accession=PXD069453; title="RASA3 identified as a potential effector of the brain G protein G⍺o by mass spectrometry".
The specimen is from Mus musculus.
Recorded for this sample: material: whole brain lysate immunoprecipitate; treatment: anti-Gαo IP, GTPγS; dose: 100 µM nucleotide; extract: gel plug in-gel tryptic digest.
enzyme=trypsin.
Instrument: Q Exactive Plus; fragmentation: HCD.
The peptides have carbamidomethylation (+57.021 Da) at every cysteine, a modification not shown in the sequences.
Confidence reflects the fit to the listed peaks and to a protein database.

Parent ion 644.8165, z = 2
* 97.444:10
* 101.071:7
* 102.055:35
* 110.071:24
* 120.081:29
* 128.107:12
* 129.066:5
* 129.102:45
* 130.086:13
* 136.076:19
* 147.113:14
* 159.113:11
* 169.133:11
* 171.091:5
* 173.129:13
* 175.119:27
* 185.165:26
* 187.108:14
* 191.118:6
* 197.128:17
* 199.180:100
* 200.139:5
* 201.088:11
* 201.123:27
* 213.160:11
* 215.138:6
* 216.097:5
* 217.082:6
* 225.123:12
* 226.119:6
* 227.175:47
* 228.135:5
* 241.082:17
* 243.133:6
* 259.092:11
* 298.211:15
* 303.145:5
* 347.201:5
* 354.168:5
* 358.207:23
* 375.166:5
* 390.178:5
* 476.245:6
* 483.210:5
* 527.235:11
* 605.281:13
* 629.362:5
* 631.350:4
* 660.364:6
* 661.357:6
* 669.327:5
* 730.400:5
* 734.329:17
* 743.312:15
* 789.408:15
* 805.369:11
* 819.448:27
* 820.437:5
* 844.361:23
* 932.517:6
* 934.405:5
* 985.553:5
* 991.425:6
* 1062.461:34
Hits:
  LIAFTSEHSHF (near certain, 99%)
Formula: C60H85N15O17
Calculated mass: 1287.6248 Da
Error: -4.9 ppm
Matched intensity: 38%
Bond coverage: 7 of 10
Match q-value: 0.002
Species: Mus musculus
Peptide ends: one end was not made by the enzyme
Ion assignments:
imm E: 102.055
imm H: 110.071
imm F: 120.081
a2: 199.180
b2: 227.175
b3: 298.211
y2: 303.145
y3: 390.178
y4: 527.235
y6: 743.312
y7: 844.361
y8: 991.425
y9: 1062.461